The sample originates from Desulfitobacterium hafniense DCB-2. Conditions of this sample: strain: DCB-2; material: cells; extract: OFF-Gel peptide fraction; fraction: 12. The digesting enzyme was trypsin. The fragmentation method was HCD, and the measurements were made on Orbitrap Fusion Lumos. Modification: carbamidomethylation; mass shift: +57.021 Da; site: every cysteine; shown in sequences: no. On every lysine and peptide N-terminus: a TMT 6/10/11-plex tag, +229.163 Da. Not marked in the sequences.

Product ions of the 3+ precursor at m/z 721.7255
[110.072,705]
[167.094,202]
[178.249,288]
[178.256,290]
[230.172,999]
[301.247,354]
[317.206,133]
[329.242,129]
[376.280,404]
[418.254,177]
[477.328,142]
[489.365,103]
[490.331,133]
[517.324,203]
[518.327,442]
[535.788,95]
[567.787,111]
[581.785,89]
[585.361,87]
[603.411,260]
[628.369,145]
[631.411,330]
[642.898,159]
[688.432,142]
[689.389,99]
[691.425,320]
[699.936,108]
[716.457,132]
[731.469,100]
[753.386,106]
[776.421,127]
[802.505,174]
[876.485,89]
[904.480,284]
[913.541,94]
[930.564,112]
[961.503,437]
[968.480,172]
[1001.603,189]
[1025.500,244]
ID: VM[+15.9949]GYGSQGHAQAQNLK
Estimated confidence: very high, 99%
Modified residues: oxidation on M2 | Elemental formula: C87[13C]8H153N25[15N]2O28S | Theoretical neutral mass: 2162.1308 Da | Precursor error: +11.0 ppm | Matched intensity: 58% | Cleavages seen: 11 of 15 | Protein: Ketol-acid reductoisomerase (NADP(+)) (ilvC, B8FU98) | Location: 22-37 | Neutral mass: 2162.155 Da | Order not shown by the fragments: M2-G5, S6-Q7
Ions assigned:
110.07 → H immonium
230.17 → intact tag
301.25 → a1
329.24 → b1
376.28 → y1
489.37 → y2
581.79 → b9++
603.41 → y3
689.39 → b5-CH4SO
731.47 → y4
753.39 → b5
776.42 → b6-CH4SO
802.51 → y5
904.48 → b7-CH4SO
913.54 → y6-NH3
930.56 → y6
961.50 → b8-CH4SO
968.48 → b7
1001.60 → y7
1025.50 → b8